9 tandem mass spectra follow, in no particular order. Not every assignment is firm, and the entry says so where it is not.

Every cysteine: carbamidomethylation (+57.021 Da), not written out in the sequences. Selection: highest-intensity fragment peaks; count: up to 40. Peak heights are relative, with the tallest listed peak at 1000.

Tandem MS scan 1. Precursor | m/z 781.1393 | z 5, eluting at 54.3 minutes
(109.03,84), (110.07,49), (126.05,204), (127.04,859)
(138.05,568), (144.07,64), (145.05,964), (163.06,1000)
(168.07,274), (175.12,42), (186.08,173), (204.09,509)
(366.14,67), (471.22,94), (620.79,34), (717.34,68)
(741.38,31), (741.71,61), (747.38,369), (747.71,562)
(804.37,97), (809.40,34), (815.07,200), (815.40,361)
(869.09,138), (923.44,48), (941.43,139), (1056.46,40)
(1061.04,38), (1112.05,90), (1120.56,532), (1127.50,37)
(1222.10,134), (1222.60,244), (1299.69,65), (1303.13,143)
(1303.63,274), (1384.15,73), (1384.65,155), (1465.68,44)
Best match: ARN[Glycan:HexNAc2Hex9]ISGVVLADHSGSFHNR
Estimated confidence: high, 90%
Theoretical neutral mass: 3900.6642 Da
Precursor error: -1.0 ppm
Bonds covered: 7 of 18
Source protein: Nicastrin (Ncstn, P57716)
Observed mass: 3900.660 Da
Order taken from the database: A1-V8, G14-N18
Ions assigned: 175.12 [y1+]; 717.34 [y6+]; 804.37 [y7+]; 941.43 [y8+]; 471.22 [y8++]; 1056.46 [y9+]; 1127.50 [y10+]; 620.79 [y11++]; 138.05 [HexNAc fragment]; 144.07 [HexNAc fragment]; 168.07 [HexNAc-2H2O]; 186.08 [HexNAc-H2O]; 204.09 [HexNAc]; 366.14 [HexHexNAc]; 747.38 [Y1+++]; 815.07 [Y2+++]; 869.09 [Y3+++]; 1120.56 [Y1++]; 1222.10 [Y2++]; 1303.13 [Y3++]; 1384.15 [Y4++]; 110.07 [imm(H)]; 747.71 [Y1+++ 13C]; 815.40 [Y2+++ 13C]; 1222.60 [Y2++ 13C]; 1303.63 [Y3++ 13C]; 1384.65 [Y4++ 13C]

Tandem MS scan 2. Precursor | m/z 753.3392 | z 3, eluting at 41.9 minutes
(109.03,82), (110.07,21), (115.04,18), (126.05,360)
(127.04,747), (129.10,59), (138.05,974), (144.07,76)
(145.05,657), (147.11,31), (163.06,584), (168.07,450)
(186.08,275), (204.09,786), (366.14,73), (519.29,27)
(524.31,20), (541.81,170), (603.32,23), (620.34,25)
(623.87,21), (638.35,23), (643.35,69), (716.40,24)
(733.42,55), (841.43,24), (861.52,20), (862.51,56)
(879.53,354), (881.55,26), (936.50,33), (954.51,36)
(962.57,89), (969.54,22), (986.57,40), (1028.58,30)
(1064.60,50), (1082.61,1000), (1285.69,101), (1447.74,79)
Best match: KLN[Glycan:HexNAc2Hex6]YTLK
Estimated confidence: high, 90%
Theoretical neutral mass: 2256.9982 Da
Precursor error: -1.1 ppm
Bonds covered: 5 of 6
Source protein: Aminopeptidase N (Anpep, P97449)
Observed mass: 2256.996 Da
Order taken from the database: K1-L2
Ions assigned: 147.11 [y1+]; 524.31 [y4+]; 638.35 [y5+]; 519.29 [b4+]; 620.34 [b5+]; 733.42 [b6+]; 129.10 [y1-H2O+]; 603.32 [b5-NH3+]; 716.40 [b6-NH3+]; 138.05 [HexNAc fragment]; 144.07 [HexNAc fragment]; 168.07 [HexNAc-2H2O]; 186.08 [HexNAc-H2O]; 204.09 [HexNAc]; 366.14 [HexHexNAc]; 541.81 [Y1++]; 643.35 [Y2++]; 879.53 [Y0+]; 1082.61 [Y1+]; 1285.69 [Y2+]; 1447.74 [Y3+]

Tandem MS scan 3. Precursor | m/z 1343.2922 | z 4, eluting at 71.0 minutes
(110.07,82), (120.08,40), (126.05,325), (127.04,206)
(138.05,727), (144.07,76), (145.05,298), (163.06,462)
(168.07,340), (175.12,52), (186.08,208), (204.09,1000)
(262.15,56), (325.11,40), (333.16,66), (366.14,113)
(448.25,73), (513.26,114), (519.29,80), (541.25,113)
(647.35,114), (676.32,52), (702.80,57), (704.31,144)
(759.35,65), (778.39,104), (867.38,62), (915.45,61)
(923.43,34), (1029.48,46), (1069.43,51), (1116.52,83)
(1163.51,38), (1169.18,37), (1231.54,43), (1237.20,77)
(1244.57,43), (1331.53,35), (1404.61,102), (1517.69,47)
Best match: unidentified
Observed mass: 5369.140 Da

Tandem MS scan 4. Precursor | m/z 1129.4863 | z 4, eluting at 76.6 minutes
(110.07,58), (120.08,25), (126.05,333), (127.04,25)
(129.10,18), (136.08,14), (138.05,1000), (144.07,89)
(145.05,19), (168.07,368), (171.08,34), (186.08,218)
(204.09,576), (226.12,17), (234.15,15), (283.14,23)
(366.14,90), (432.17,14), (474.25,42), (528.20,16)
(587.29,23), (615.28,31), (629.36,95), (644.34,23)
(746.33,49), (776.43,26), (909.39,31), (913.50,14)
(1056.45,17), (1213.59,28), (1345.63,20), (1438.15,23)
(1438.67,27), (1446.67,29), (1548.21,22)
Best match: YSVQHMYFTYN[Glycan:HexNAc4Hex5]LSDTEHFPNAISK
Estimated confidence: high, 90%
Theoretical neutral mass: 4513.9041 Da
Precursor error: +2.7 ppm
Bonds covered: 9 of 23
Source protein: Lysosome-associated membrane glycoprotein 1 (Lamp1, P11438)
Observed mass: 4513.916 Da
Order taken from the database: Y1-H5, T9-L12, S13-E16, P19-I22, S23-K24
Ions assigned: 234.15 [y2+]; 629.36 [y6+]; 776.43 [y7+]; 913.50 [y8+]; 1345.63 [y12+]; 615.28 [b5+]; 746.33 [b6+]; 909.39 [b7+]; 1056.45 [b8+]; 129.10 [y1-H2O+]; 138.05 [HexNAc fragment]; 144.07 [HexNAc fragment]; 168.07 [HexNAc-2H2O]; 186.08 [HexNAc-H2O]; 204.09 [HexNAc]; 366.14 [HexHexNAc]; 528.20 [Hex2HexNAc]; 1446.67 [Y0++]; 1548.21 [Y1++]; 283.14 [int(PNA)]; 432.17 [int(HMY)]; 110.07 [imm(H)]; 120.08 [imm(F)]; 136.08 [imm(Y)]

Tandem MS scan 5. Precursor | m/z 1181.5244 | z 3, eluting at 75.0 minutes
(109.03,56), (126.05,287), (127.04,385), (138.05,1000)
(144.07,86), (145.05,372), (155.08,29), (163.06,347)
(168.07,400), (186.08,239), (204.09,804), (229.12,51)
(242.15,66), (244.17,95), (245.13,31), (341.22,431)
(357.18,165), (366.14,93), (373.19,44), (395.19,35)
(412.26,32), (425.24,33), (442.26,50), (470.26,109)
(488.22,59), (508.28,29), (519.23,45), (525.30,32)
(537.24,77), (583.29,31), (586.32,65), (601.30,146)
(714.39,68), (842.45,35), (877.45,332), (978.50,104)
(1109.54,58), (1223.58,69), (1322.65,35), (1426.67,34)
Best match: unknown
Observed mass: 3541.551 Da

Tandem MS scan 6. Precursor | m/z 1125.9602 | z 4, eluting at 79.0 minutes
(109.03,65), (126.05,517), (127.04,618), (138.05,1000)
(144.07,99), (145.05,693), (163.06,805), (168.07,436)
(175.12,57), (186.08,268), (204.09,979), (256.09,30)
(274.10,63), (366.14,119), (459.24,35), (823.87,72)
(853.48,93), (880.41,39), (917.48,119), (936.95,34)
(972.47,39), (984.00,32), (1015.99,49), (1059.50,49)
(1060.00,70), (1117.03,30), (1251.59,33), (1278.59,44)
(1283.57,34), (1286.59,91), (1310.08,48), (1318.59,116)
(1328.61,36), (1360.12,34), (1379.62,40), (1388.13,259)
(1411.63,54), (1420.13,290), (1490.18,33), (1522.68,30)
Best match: ASDMN[Glycan:HexNAc2Hex9]SSALISMMHQDVPWGM[Oxidation]RR
Estimated confidence: high, 90%
Theoretical neutral mass: 4499.8105 Da
Precursor error: +0.3 ppm
Bonds covered: 9 of 22
Source protein: Lactase/phlorizin hydrolase (Lct, F8VPT3)
Observed mass: 4499.812 Da
Order taken from the database: A1-D3, M4-N5, S11-D16, V17-R22
Ions assigned: 175.12 [y1+]; 917.48 [y7+]; 459.24 [y7++]; 823.87 [y13++]; 880.41 [y14++]; 936.95 [y15++]; 972.47 [y16++]; 1015.99 [y17++]; 1059.50 [y18++]; 274.10 [b3+]; 853.48 [y7-CH4SO+]; 1411.63 [y11-NH3+]; 256.09 [b3-H2O+]; 138.05 [HexNAc fragment]; 144.07 [HexNAc fragment]; 168.07 [HexNAc-2H2O]; 186.08 [HexNAc-H2O]; 204.09 [HexNAc]; 366.14 [HexHexNAc]; 1318.59 [Y0++]; 1420.13 [Y1++]; 1060.00 [y18++ 13C]

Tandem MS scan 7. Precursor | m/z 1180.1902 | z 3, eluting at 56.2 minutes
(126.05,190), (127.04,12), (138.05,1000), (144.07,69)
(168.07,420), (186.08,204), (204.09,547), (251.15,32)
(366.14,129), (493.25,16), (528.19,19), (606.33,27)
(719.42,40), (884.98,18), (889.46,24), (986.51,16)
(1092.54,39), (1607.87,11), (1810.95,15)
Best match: LHNQLLPNTTTVEK plus an N-glycan near 1931 Da; its composition is open
Estimated confidence: high, 90%
Observed mass: 3537.549 Da
Ions assigned: 889.46 [y8+]; 251.15 [b2+]; 493.25 [b4+]; 606.33 [b5+]; 719.42 [b6+]; 138.05 [HexNAc fragment]; 144.07 [HexNAc fragment]; 168.07 [HexNAc-2H2O]; 186.08 [HexNAc-H2O]; 204.09 [HexNAc]; 366.14 [HexHexNAc]; 528.19 [Hex2HexNAc]; 1607.87 [Y0+]; 1810.95 [Y1+]

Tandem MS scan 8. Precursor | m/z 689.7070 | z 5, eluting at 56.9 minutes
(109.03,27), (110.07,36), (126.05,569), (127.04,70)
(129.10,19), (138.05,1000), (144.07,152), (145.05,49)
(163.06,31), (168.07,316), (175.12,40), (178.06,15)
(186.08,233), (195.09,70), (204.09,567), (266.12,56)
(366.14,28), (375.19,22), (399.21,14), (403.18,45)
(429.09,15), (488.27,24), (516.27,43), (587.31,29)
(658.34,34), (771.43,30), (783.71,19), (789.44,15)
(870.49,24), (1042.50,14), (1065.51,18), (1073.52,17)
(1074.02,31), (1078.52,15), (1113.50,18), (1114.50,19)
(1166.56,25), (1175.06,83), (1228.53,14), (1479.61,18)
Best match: GHAHLAALVNHDSYN[Glycan:HexNAc4Hex3]FSHR
Estimated confidence: high, 90%
Theoretical neutral mass: 3443.5012 Da
Precursor error: -0.8 ppm
Bonds covered: 10 of 18
Source protein: Endoplasmic reticulum-Golgi intermediate compartment protein 2 (Ergic2, Q9CR89)
Observed mass: 3443.499 Da
Order taken from the database: G1-H2, N10-F16, S17-H18
Ions assigned: 175.12 [y1+]; 399.21 [y3+]; 195.09 [b2+]; 266.12 [b3+]; 403.18 [b4+]; 516.27 [b5+]; 587.31 [b6+]; 658.34 [b7+]; 771.43 [b8+]; 870.49 [b9+]; 375.19 [a4+]; 488.27 [a5+]; 138.05 [HexNAc fragment]; 144.07 [HexNAc fragment]; 168.07 [HexNAc-2H2O]; 186.08 [HexNAc-H2O]; 204.09 [HexNAc]; 366.14 [HexHexNAc]; 783.71 [Y1+++]; 1073.52 [Y0++]; 1175.06 [Y1++]; 110.07 [imm(H)]; 1074.02 [Y0++ 13C]

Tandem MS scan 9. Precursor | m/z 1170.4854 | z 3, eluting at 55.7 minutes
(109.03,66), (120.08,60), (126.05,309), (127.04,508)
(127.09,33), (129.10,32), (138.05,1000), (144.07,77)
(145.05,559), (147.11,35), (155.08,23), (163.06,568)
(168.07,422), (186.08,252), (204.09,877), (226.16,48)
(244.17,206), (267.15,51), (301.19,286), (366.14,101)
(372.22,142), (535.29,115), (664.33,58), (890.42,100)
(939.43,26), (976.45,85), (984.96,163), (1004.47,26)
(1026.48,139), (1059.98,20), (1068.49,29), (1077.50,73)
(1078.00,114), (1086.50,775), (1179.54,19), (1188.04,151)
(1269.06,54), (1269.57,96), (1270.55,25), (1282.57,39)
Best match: FFQNGN[Glycan:HexNAc2Hex7]RTNPEEYAGPK
Estimated confidence: high, 90%
Theoretical neutral mass: 3508.4411 Da
Precursor error: -1.9 ppm
Bonds covered: 8 of 16
Source protein: Protein disulfide-isomerase A2 (Pdia2, D3Z6P0)
Observed mass: 3508.434 Da
Order taken from the database: F1-T8, P10-E11
Ions assigned: 147.11 [y1+]; 244.17 [y2+]; 301.19 [y3+]; 372.22 [y4+]; 535.29 [y5+]; 664.33 [y6+]; 890.42 [y8+]; 1004.47 [y9+]; 129.10 [y1-H2O+]; 226.16 [y2-H2O+]; 267.15 [a2+]; 138.05 [HexNAc fragment]; 144.07 [HexNAc fragment]; 168.07 [HexNAc-2H2O]; 186.08 [HexNAc-H2O]; 204.09 [HexNAc]; 366.14 [HexHexNAc]; 984.96 [Y0++]; 1086.50 [Y1++]; 1188.04 [Y2++]; 1269.06 [Y3++]; 127.09 [int(GP-CO)]; 155.08 [int(GP)]; 120.08 [imm(F)]; 1269.57 [Y3++ 13C]

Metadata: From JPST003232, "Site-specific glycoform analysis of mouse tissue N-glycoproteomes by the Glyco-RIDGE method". The sample was taken from Mus musculus. Tissue proteins digested, glycopeptides enriched and desialylated (sialidase), optionally fractionated on ODS; analysed on monolithic column nanoLC with LTQ Orbitrap Velos, data-dependent HCD. Experimental condition: material: pancreas. The digesting enzyme was trypsin. Instrument = LTQ Orbitrap Velos.